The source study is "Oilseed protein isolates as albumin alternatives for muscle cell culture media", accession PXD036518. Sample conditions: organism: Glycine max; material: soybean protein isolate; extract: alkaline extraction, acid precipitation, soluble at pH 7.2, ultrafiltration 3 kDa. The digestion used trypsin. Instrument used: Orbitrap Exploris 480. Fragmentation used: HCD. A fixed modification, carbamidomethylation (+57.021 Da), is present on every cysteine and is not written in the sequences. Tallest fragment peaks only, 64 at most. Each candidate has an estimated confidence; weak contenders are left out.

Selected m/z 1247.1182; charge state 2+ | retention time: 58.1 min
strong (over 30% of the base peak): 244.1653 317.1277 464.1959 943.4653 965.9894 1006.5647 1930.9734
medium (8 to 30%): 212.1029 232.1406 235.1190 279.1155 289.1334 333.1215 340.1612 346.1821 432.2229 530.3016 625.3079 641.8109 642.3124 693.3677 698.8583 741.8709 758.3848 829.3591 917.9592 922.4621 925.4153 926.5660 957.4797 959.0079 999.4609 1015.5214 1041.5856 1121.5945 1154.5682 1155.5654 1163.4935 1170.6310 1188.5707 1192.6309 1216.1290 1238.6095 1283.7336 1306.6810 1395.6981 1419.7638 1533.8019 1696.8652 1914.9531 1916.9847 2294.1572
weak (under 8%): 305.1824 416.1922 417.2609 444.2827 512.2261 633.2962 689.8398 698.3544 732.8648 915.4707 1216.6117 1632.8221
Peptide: NAMFVPHYNLNAN[Deamidated]SIIYALNGR
Estimated confidence: very high, 99%
Formula: C112H169N31O32S; Calculated monoisotopic mass: 2492.2271 Da; Precursor error: -2.1 ppm; Matched intensity: 57%; Backbone bonds with an ion: 15 of 21; Order taken from the database: N1-A2, P6-H7, S14-I16, A18-L19, G21-R22
Assigned peaks: y2 = 232.1406 | y3 = 346.1821 | y5 = 530.3016 | y6 = 693.3677 | y9 = 1006.5647 | y10 = 1121.5945 | y11 = 1192.6309 | y12 = 1306.6810 | y13 = 1419.7638 | y14 = 1533.8019 | y15 = 1696.8652 | y17 = 1930.9734 | y17^2 = 965.9894 | y18^2 = 1015.5214 | y20^2 = 1154.5682 | b3 = 317.1277 | b4 = 464.1959 | y17-NH3^2 = 957.4797 | b6-H2O = 642.3124 | a3 = 289.1334 | precursor-NH3^2 = 1238.6095 | internal PH = 235.1190 | internal MF = 279.1155 | internal PHYN = 512.2261 | internal PHYNL = 625.3079